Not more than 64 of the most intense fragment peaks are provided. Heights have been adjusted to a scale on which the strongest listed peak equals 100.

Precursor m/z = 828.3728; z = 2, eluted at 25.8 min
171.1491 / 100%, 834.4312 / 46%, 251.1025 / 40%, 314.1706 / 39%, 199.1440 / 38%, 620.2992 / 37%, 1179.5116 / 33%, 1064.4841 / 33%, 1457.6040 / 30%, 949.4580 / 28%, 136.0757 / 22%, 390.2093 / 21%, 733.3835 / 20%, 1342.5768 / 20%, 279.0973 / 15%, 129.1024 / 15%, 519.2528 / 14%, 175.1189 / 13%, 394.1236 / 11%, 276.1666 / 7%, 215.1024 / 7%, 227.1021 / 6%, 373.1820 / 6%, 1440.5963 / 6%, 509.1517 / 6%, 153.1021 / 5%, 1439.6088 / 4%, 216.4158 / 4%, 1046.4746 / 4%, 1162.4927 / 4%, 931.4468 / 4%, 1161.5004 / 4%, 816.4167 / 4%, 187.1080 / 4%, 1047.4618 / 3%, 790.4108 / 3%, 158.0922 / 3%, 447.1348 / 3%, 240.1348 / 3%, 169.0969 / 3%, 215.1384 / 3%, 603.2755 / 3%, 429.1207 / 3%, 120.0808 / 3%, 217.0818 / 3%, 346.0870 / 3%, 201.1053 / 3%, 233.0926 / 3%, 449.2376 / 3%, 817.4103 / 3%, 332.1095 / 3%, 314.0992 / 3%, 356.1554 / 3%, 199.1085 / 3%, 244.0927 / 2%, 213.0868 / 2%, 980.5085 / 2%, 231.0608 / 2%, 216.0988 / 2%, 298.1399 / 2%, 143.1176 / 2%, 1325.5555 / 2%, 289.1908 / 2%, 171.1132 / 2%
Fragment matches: [(175.12, "y1 +R"), (276.17, "y2 +T"), (390.21, "y3 +N"), (519.25, "y4 +E"), (620.30, "y5 +T"), (733.38, "y6 +L"), (834.43, "y7 +T"), (949.46, "y8 +D"), (1064.48, "y9 +D"), (1179.51, "y10 +D"), (1342.58, "y11 +Y"), (1457.60, "y12 +D"), (199.14, "b2 +VV"), (314.17, "b3 +D"), (158.09, "y1-17"), (373.18, "y3-17"), (603.28, "y5-17"), (816.42, "y7-18"), (817.41, "y7-17"), (931.45, "y8-18"), (1046.47, "y9-18"), (1047.46, "y9-17"), (1161.50, "y10-18"), (1162.49, "y10-17"), (1325.56, "y11-17"), (171.15, "a2"), (187.11, "internal-VD-28"), (215.10, "internal-VD"), (215.14, "internal-TL"), (216.10, "internal-NT"), (217.08, "internal-DT"), (231.06, "internal-DD"), (244.09, "internal-EN"), (251.10, "internal-DY-28"), (279.10, "internal-DY"), (314.10, "internal-DDT-18"), (332.11, "internal-DDT"), (346.09, "internal-DDD"), (394.12, "internal-DYD"), (447.13, "internal-DDDT"), (509.15, "internal-DYDD"), (136.08, "Imm-Y")]
Putative peptide: VVDYDDDTLTENTR [0.99]
Modified residues: none | Molecular formula: C68H106N18O30 | Matched intensity: 89% | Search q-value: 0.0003 | Observed mass: 1654.731 Da | Order not shown by the fragments: none

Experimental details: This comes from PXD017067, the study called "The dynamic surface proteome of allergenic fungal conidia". Recorded for this sample: organism: Alternaria alternata; material: resting conidia. Peptides were generated by digestion with trypsin. Instrument: Q Exactive.